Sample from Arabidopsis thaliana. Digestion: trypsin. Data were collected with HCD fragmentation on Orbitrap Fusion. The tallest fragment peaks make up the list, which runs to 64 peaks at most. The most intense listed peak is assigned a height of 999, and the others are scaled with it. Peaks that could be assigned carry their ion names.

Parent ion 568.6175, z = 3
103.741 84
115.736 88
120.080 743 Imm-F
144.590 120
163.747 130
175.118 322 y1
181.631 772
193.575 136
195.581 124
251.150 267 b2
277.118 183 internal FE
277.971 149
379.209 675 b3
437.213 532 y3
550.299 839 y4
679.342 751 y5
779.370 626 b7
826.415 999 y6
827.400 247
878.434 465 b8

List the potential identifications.
1. IHQPSSEVFELFDR (99%)

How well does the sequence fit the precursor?
Calculation gives m/z 568.6178, hence an error of -0.5 ppm.

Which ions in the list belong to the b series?
b2, b3, b7 and b8.

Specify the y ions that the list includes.
y1, y3, y4, y5 and y6.

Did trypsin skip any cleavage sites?
None.